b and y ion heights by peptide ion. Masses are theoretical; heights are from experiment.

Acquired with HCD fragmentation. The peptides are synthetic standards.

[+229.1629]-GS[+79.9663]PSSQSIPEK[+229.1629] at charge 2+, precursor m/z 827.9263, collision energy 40
287.192 210 b1
376.276 430 y1
454.190 90 b2
505.318 50 y2
602.371 999 y3
715.455 70 y4
802.487 50 y5
930.546 10 y6
1017.578 10 y7
1201.663 50 y9

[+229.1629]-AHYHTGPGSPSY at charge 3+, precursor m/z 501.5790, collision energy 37
182.081 894 y1
269.113 263 y2
301.207 193 b1
366.166 280 y3
369.698 368 b4^2+
420.222 456 b5^2+
438.266 648 b2
448.732 946 b6^2+
497.259 245 b7^2+
525.770 368 b8^2+
569.286 403 b9^2+
601.330 999 b3
738.388 824 b4
839.436 245 b5
896.458 280 b6

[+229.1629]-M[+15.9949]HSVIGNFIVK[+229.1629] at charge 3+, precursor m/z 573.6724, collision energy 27
257.636 10 b2^2+
294.718 20 y3^2+
301.152 140 b3^2+
350.686 240 b4^2+
368.252 10 y4^2+
376.276 340 y1
407.228 170 b5^2+
435.739 130 b6^2+
475.344 999 y2
492.760 639 b7^2+
510.326 20 y7^2+
514.265 30 b2
566.295 819 b8^2+
588.428 430 y3
622.837 120 b9^2+
672.371 30 b10^2+
700.365 90 b4
735.497 80 y4
813.449 40 b5
849.540 30 y5
870.471 20 b6
906.561 90 y6
984.513 30 b7
1019.645 20 y7
1131.582 10 b8

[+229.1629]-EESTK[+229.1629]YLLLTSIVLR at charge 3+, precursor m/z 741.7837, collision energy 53
175.119 999 y1
288.203 120 y2
359.213 410 b1
387.271 110 y3
488.255 270 b2
500.355 60 y4
517.300 440 b5^2+
575.287 140 b3
587.388 50 y5
598.832 430 b6^2+
655.374 370 b7^2+
676.335 100 b4
688.435 70 y6
711.916 160 b8^2+
768.458 20 b9^2+
801.519 40 y7
914.603 30 y8
1027.687 20 y9
1196.656 20 b6

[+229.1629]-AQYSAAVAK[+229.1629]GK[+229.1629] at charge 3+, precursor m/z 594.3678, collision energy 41
301.207 509 b1
376.276 999 y1
395.781 100 y3^2+
429.266 490 b2
431.300 160 y4^2+
433.297 539 y2
516.352 140 y6^2+
551.871 140 y7^2+
592.329 250 b3
674.903 160 b9^2+
676.919 210 y9^2+
679.361 290 b4
703.414 80 b10^2+
740.948 190 y10^2+
750.398 260 b5
790.555 100 y3
821.435 340 b6
861.592 260 y4
920.504 200 b7
960.661 110 y5
991.541 110 b8

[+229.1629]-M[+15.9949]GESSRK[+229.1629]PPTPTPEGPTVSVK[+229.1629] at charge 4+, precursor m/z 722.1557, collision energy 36
376.276 430 y1
377.206 10 b1
417.569 10 b7^3+
430.276 80 y6^2+
449.920 10 b8^3+
458.787 20 y7^2+
475.344 260 y2
515.953 20 b10^3+
562.376 999 y3
563.270 20 b3
571.835 150 y9^2+
581.987 100 b12^3+
625.850 10 b7^2+
657.352 120 b14^3+
661.445 310 y4
670.885 10 y11^2+
674.376 10 b8^2+
676.359 150 b15^3+
708.710 40 b16^3+
721.409 160 y12^2+
722.903 260 b9^2+
742.393 130 b17^3+
762.492 180 y5
773.427 40 b10^2+
775.118 20 y18^3+
775.416 80 b18^3+
804.426 40 b19^3+
818.461 110 y14^2+
837.139 20 y20^3+
837.449 50 b20^3+
859.545 130 y6
872.477 110 b12^2+
916.567 180 y7
985.524 90 b14^2+
1014.035 120 b15^2+
1045.609 60 y8
1113.085 30 b17^2+
1142.662 110 y9

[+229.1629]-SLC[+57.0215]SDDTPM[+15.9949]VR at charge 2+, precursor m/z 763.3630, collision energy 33
175.119 220 y1
274.187 60 y2
317.202 200 b1
430.286 140 b2
518.276 50 y4
590.317 110 b3
619.323 330 y5
677.349 50 b4
734.350 70 y6
792.376 340 b5
907.403 999 b6
936.409 20 y8
1008.451 330 b7
1096.440 40 y9
1209.524 20 y10
1252.539 30 b9
1351.607 10 b10

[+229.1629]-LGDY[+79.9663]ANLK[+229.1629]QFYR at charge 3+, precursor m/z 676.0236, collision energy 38
175.119 939 y1
338.182 230 y2
343.254 599 b1
400.276 150 b2
485.251 210 y3
485.787 150 y5^2+
515.303 999 b3
542.329 200 y6^2+
599.351 90 y7^2+
613.309 210 y4
634.869 90 y8^2+
707.381 450 b8^2+
756.384 380 y9^2+
758.332 200 b4
771.410 250 b9^2+
813.898 90 y10^2+
829.369 130 b5
842.408 300 y11^2+
844.944 110 b10^2+
926.476 330 b11^2+
943.412 170 b6
970.567 60 y5
1056.496 50 b7
1083.651 30 y6

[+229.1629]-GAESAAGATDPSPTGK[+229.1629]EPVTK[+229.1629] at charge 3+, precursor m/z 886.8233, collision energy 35
287.192 70 b1
358.229 120 b2
376.276 160 y1
477.323 180 y2
487.271 240 b3
574.303 200 b4
576.392 30 y3
580.376 30 y6^2+
608.887 100 y7^2+
645.341 290 b5
673.445 549 y4
707.937 420 y9^2+
716.378 260 b6
751.453 80 y10^2+
773.399 230 b7
799.980 969 y11^2+
802.487 140 y5
844.436 180 b8
857.493 30 y12^2+
908.017 30 y13^2+
928.991 50 b16^2+
945.484 100 b9
972.046 30 y15^2+
993.513 90 b17^2+
1007.565 30 y16^2+
1043.083 10 y17^2+
1060.511 999 b10
1086.599 20 y18^2+
1091.573 20 b19^2+
1151.121 20 y19^2+
1157.564 10 b11
1159.745 20 y6
1244.596 70 b12
1317.814 40 y8
1414.867 80 y9
1499.718 10 b15
1501.899 20 y10
1598.952 80 y11

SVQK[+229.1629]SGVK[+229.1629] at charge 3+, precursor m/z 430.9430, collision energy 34
187.108 290 b2
315.166 60 b3
336.716 30 b4^2+
376.276 829 y1
475.344 300 y2
488.831 899 y5^2+
532.366 400 y3
552.861 999 y6^2+
619.398 659 y4

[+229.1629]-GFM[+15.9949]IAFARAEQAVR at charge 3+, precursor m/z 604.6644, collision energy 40
175.119 999 y1
274.187 70 y2
287.192 160 b1
345.224 60 y3
415.236 70 y7^2+
434.260 320 b2
450.754 40 y8^2+
473.283 290 y4
524.288 40 y9^2+
559.807 70 y10^2+
581.295 220 b3
616.349 120 y11^2+
670.355 50 b10^2+
673.363 340 y6
694.380 100 b4
734.384 60 b11^2+
765.417 80 b5
769.903 40 b12^2+
819.437 20 b13^2+
829.464 20 y7

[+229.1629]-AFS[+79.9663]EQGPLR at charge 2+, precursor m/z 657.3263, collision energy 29
175.119 899 y1
288.203 50 y2
301.207 669 b1
385.256 360 y3
442.277 739 y4
448.276 370 b2
570.336 999 y5
699.378 989 y6
744.317 110 b4
866.377 80 y7
872.375 250 b5
929.397 190 b6
1139.534 120 b8

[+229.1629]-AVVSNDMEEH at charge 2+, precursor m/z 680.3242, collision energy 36
156.077 999 y1
285.119 150 y2
301.207 180 b1
400.276 310 b2
414.162 40 y3
499.344 270 b3
545.202 40 y4
586.376 90 b4
660.229 10 y5
700.419 50 b5
815.446 440 b6
861.304 10 y7
946.487 100 b7
1075.529 130 b8
1204.572 80 b9

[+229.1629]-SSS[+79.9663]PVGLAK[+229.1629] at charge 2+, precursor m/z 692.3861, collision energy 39
317.202 539 b1
376.276 729 y1
404.234 320 b2
447.313 669 y2
534.289 20 y8^2+
560.397 210 y3
571.233 30 b3
617.418 829 y4
716.487 160 y5
767.354 40 b5
813.540 999 y6
824.375 30 b6
937.459 20 b7